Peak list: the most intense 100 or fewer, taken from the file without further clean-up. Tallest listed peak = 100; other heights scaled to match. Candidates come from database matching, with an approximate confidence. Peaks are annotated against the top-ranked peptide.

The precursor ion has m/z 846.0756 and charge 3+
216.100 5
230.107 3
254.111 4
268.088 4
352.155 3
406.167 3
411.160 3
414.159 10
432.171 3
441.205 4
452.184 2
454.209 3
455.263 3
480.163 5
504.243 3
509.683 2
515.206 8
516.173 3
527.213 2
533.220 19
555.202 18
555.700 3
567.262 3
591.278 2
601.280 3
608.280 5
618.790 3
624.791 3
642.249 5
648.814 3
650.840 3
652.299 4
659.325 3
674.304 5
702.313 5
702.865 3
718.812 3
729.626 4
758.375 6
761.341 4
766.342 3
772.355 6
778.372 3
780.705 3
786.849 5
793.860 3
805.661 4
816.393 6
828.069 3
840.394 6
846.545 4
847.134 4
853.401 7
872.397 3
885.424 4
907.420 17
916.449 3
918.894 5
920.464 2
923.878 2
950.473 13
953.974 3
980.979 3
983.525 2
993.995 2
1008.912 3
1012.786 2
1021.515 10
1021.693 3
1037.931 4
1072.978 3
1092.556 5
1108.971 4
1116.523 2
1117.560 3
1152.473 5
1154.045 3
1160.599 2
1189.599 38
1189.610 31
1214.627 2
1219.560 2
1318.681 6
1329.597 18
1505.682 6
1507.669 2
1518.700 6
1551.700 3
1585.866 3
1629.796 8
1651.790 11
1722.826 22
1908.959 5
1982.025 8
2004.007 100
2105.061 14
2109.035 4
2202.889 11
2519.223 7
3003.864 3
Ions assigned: none
Hits: none found

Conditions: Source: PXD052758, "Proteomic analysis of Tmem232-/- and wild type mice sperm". The sample under study is from Mus musculus. Sperm lysed in 8 M urea with protease inhibitors, sonicated, BCA-quantified, trypsin-digested, TMT-labelled; UPLC coupled to timsTOF Pro; MaxQuant search against UniProt mouse. The sample: material: sperm from caudal epididymis; time: 8 weeks old; multiplexed genotypes: Tmem232 knockout and wild type. Digestion protease: trypsin. MS/MS acquired on timsTOF Pro. The software merged each recognised isotope cluster into one peak at charge 1.